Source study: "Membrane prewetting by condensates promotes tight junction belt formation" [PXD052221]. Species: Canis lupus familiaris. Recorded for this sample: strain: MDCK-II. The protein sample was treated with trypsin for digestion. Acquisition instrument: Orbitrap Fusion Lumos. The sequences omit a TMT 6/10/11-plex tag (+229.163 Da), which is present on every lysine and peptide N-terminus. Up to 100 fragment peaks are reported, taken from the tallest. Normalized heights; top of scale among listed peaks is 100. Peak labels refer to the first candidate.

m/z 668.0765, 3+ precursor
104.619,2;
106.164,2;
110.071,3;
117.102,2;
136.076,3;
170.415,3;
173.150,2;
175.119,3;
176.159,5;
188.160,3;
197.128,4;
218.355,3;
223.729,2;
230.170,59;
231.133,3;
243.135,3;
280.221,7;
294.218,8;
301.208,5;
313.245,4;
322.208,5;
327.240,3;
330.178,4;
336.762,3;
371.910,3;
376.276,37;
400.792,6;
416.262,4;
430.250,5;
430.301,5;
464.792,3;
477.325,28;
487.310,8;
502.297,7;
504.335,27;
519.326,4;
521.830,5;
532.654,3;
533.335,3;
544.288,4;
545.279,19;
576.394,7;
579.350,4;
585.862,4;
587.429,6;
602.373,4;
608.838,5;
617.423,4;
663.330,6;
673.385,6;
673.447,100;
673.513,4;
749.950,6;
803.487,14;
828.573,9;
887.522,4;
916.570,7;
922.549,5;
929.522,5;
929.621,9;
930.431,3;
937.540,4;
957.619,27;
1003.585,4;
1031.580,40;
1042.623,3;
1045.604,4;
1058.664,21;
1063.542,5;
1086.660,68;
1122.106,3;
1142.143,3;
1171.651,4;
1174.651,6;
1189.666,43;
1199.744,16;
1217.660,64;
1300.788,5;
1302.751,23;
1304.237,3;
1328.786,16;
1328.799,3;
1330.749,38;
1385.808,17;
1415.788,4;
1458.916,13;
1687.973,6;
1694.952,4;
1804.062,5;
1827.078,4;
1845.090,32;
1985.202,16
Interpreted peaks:
| m/z | ion |
|---|---|
| 230.170 | cleaved tag |
| 294.218 | b(1)++ |
| 376.276 | y(1) |
| 487.310 | y(2)-NH3 |
| 504.335 | y(2) |
| 587.429 | b(1) |
| 617.423 | y(3) |
| 749.950 | b(9)++ |
| 803.487 | y(5) |
| 828.573 | b(3) |
| 916.570 | y(6) |
| 929.621 | a(4) |
| 957.619 | b(4) |
| 1045.604 | y(7) |
| 1058.664 | a(5) |
| 1086.660 | b(5) |
| 1174.651 | y(8) |
| 1199.744 | b(6) |
| 1300.788 | a(7) |
| 1328.786 | b(7) |
| 1385.808 | b(8) |
| 1415.788 | y(10) |
Best match: KLQEELEGIQK (prob. 99%)
Intensity explained: 37%
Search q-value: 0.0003
Taxon: Canis lupus
Precursor neutral mass: 2001.208 Da
Order taken from the database: L2-Q3